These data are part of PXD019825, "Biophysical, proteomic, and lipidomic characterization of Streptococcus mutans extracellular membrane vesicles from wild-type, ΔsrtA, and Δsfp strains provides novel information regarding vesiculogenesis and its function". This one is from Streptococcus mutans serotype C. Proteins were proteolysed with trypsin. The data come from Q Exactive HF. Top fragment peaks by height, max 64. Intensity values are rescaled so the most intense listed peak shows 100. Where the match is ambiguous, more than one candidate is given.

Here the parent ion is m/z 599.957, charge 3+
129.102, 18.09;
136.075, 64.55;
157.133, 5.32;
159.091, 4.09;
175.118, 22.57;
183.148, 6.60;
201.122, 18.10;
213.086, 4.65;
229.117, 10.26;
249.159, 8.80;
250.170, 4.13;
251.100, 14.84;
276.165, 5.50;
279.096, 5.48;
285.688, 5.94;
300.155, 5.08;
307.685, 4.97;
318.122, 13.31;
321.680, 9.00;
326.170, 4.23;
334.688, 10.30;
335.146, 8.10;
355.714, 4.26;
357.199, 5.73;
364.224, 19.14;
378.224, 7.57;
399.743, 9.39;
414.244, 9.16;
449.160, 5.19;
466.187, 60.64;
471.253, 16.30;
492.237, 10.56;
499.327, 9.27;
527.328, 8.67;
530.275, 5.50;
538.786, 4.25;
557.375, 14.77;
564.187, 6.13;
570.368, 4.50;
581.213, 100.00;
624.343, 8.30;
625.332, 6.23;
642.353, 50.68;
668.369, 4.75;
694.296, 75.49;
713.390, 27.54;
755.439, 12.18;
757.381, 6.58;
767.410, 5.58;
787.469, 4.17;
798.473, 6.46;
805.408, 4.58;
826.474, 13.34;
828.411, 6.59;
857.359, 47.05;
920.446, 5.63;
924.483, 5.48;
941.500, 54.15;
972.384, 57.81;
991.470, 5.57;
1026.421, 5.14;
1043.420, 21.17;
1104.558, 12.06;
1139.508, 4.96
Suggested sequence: RKEIDLADYLDMC[Carbamidomethyl]R (almost certain)
Monoisotopic mass: 1796.8549 Da | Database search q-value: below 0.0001 | From protein: Isoleucine--tRNA ligase (ileS, Q8DVD3) | Position in protein: 112-125 | Taxon: Streptococcus mutans | Precursor neutral mass: 1796.849 Da | Order not shown by the fragments: R1-E3
Marked peaks:
m/z 136.08: imm Y
m/z 175.12: y1
m/z 201.12: internal ID-28
m/z 229.12: internal ID
m/z 251.10: internal DY-28
m/z 279.10: internal DY
m/z 300.16: internal DLA
m/z 318.12: y2-17
m/z 321.68: b5(2+)
m/z 335.15: y2
m/z 378.22: b6(2+)
m/z 414.24: b3
m/z 449.16: y3-17
m/z 466.19: y3
m/z 471.25: b8(2+)
m/z 527.33: b4
m/z 564.19: y4-17
m/z 581.21: y4
m/z 624.34: b5-18
m/z 625.33: b5-17
m/z 642.35: b5
m/z 694.30: y5
m/z 755.44: b6
m/z 798.47: a7
m/z 826.47: b7
m/z 857.36: y6
m/z 941.50: b8
m/z 972.38: y7
m/z 1043.42: y8
m/z 1104.56: b9